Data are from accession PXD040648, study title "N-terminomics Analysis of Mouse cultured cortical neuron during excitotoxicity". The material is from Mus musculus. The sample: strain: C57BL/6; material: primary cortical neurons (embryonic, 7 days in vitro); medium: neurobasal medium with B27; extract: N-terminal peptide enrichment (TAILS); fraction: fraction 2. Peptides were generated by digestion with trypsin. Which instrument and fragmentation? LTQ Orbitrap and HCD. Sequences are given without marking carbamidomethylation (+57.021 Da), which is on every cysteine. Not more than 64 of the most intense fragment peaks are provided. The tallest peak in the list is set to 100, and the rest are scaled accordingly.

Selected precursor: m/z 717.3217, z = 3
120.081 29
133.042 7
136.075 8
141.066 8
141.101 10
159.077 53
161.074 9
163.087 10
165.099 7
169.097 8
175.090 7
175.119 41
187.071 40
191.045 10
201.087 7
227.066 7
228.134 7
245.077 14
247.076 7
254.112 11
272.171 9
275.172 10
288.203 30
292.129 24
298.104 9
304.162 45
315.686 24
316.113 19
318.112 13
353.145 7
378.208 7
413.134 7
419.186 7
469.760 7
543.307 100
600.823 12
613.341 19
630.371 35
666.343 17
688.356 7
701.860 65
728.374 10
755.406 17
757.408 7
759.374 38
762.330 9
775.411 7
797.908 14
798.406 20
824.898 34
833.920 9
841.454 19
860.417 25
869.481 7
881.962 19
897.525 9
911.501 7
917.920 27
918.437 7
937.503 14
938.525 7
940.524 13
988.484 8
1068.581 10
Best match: DAEDAMDAMDGAVLDGRELR
ID confidence: firm
Calculated monoisotopic mass: 2148.9416 Da
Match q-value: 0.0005
Species: Mus musculus
Observed mass: 2148.943 Da
Residues the ladder does not order: D1-A2, G11-D15, G16-E18
Fragment ions:
120.081 29 ?
133.042 7 ?
136.075 8 ?
141.066 8 ?
141.101 10 ?
159.077 53 a2
161.074 9 ?
163.087 10 ?
165.099 7 ?
169.097 8 ?
175.090 7 ?
175.119 41 y1
187.071 40 b2
191.045 10 ?
201.087 7 AE internal
227.066 7 ED-H2O internal
228.134 7 GAV internal
245.077 14 ED internal
247.076 7 MD internal
254.112 11 ?
272.171 9 ?
275.172 10 ?
288.203 30 y2
292.129 24 ?
298.104 9 b3-H2O
304.162 45 ?
315.686 24 y5^2+
316.113 19 b3
318.112 13 DAM internal
353.145 7 ?
378.208 7 ?
413.134 7 b4-H2O
419.186 7 ?
469.760 7 ?
543.307 100 y10^2+
600.823 12 y11^2+
613.341 19 y5-NH3
630.371 35 y5
666.343 17 y12^2+
688.356 7 ?
701.860 65 y13^2+
728.374 10 y6-NH3
755.406 17 ?
757.408 7 ?
759.374 38 y14^2+
762.330 9 ?
775.411 7 ?
797.908 14 ?
798.406 20 ?
824.898 34 y15^2+
833.920 9 ?
841.454 19 y7-NH3
860.417 25 y16^2+
869.481 7 ?
881.962 19 ?
897.525 9 ?
911.501 7 ?
917.920 27 y17^2+
918.437 7 ?
937.503 14 ?
938.525 7 ?
940.524 13 y8-NH3
988.484 8 ?
1068.581 10 y10-NH3